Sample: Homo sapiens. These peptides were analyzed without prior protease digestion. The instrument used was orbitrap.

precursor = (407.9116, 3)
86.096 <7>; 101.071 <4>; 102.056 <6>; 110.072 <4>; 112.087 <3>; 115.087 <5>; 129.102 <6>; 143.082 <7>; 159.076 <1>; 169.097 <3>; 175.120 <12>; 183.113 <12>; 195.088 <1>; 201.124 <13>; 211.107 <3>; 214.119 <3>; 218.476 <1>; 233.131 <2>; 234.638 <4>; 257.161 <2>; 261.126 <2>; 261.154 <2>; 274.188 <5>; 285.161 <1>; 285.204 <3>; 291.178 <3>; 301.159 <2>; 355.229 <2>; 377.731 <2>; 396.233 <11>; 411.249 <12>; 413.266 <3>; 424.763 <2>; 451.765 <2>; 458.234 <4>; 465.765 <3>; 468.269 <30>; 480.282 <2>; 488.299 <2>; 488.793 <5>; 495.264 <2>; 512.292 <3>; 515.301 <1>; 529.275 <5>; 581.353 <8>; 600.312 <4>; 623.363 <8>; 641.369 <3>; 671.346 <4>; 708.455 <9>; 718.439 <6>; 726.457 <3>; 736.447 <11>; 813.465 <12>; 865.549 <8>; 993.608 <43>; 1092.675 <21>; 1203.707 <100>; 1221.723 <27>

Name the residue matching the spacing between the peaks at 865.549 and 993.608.
The difference is 128.059, which corresponds to glutamine (Q), residue mass 128.059.

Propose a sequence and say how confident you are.
EVQRKLGHVR
Probability correct: 0.99
Could also be: none found

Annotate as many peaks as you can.
86.096 (imm. L/I) | 101.071 (imm. Q) | 102.056 (a1) | 110.072 (imm. H) | 112.087 (imm. R-NH3) | 175.120 (y1) | 195.088 (GH internal) | 201.124 (a2) | 211.107 (b2-H2O) | 234.638 (y4^2) | 257.161 (y2-NH3) | 274.188 (y2) | 285.204 (RK internal) | 291.178 (y5^2) | 355.229 (y6^2) | 377.731 (b6^2) | 411.249 (y3) | 413.266 (QRK internal) | 424.763 (y7-NH3^2) | 465.765 (b8-H2O^2) | 468.269 (y4) | 488.793 (y8-NH3^2) | 495.264 (b4-H2O) | 515.301 (b9-H2O^2) | 581.353 (y5) | 623.363 (b5-H2O) | 641.369 (b5) | 736.447 (b6-H2O) | 865.549 (y7) | 993.608 (y8) | 1092.675 (y9) | 1221.723 (prec)

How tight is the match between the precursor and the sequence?
+2.3 ppm, based on a calculated m/z of 407.9107.